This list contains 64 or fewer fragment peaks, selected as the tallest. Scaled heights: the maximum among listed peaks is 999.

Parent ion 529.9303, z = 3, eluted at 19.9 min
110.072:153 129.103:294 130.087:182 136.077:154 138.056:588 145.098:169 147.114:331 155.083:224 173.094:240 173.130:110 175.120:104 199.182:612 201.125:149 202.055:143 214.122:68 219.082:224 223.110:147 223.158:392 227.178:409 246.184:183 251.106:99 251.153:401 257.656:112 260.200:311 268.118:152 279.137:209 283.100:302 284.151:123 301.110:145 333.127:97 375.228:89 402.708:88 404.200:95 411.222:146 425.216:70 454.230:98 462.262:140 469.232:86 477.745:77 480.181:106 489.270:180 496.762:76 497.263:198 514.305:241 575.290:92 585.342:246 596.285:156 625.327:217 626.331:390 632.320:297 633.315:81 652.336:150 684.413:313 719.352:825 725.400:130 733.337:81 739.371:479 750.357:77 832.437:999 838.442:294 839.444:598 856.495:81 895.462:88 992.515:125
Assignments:
- y1+ +K, 147.114
- y2+ +L, 260.200
- y3+ +D, 375.228
- y4+ +N, 489.270
- y5+ +Y, 652.336
- y6+ +S, 739.371
- y7+ +V, 838.442
- y8+ +G, 895.462
- y9+ +P, 992.515
- y9++, 496.762
- y11++ +KE, 625.327
- b5+, 596.285
- b7+ +PG, 750.357
- b8++ +V, 425.216
- y1-H2O+, 129.103
- y1-NH3+, 130.087
- b7-NH3+, 733.337
- Imm-H, 110.072
- Imm-Y, 136.077
Assignment: NSHKEPGVSYNDLK (prob. 99%)
Mods: none | Share of listed intensity explained: 25% | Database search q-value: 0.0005 | Organism: Drosophila melanogaster | Measured neutral mass: 1586.769 Da | Order not shown by the fragments: N1-H3, K4-E5

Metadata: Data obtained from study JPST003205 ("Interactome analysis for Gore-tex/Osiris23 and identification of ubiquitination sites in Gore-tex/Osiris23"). The sample derives from Drosophila melanogaster. Sample details: strain: Schneider 2 (S2) cells; material: cultured cells; medium: Sf-900II serum-free medium. Digestion: trypsin.